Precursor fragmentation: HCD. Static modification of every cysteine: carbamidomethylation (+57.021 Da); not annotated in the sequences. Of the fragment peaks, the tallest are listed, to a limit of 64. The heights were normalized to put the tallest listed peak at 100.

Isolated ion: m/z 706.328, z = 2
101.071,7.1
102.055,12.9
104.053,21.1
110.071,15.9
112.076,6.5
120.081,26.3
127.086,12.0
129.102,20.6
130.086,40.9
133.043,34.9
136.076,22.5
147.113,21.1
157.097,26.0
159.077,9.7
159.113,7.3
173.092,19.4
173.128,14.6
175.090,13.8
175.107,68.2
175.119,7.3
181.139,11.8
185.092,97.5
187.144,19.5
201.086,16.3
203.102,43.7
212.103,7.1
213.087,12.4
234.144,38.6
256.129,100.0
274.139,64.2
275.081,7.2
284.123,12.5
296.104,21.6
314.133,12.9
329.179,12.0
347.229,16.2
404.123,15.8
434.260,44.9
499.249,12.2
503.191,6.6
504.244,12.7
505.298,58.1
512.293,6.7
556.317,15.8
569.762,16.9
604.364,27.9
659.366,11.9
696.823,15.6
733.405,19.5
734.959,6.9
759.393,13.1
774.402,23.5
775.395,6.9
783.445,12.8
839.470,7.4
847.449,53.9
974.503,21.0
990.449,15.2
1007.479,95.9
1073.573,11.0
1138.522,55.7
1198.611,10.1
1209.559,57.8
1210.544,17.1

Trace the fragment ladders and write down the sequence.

The neutral mass of the precursor (m/z 706.328, 2+) is 1410.641 Da.

y ladder, read from the C-terminal end, beginning with water plus a proton (19.018):
y1 147.113: +128.095 = K
y2 234.144: +87.031 = S
y3 347.229: +113.085 = L/I
y4 434.260: +87.031 = S
y5 505.298: +71.038 = A
y6 604.364: +99.066 = V
y7 733.405: +129.041 = E
y8 847.449: +114.044 = N
y9 1007.479: +160.030 = C(+57.02)
y10 1138.522: +131.043 = M
y11 1209.559: +71.037 = A
The whole peptide (MH+) lies 202.09 above the last y ion, matching a gap (could be A + M, or T + T, in either order)

b series (read from the N-terminus; start 1.007, a proton):
b2 203.102: +202.095 = a gap (could be A + M, or T + T, in either order)
b3 274.139: +71.037 = A

That gives {202.095}AMCNEVASLSK; these steps do not settle the rest. Mass does not tell L from I, so L stands for either.

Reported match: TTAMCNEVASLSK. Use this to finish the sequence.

TT weighs 202.095, for the gap of 202.095.
The peptide's calculated mass is 1410.648 Da.

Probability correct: 99%
Peak annotations:
  102.055 E immonium
  104.053 M immonium
  129.102 y1-H2O
  130.086 y1-NH3
  133.043 C(cam) immonium
  147.113 y1
  159.077 internal AS
  173.092 internal TA
  175.107 a2
  185.092 b2-H2O
  203.102 b2
  234.144 y2
  256.129 b3-H2O
  274.139 b3
  275.081 internal CN
  347.229 y3
  404.123 internal CNE
  434.260 y4
  503.191 internal CNEV
  504.244 y9(2+)
  505.298 y5
  569.762 y10(2+)
  604.364 y6
  733.405 y7
  847.449 y8
  990.449 y9-NH3
  1007.479 y9
  1138.522 y10
  1209.559 y11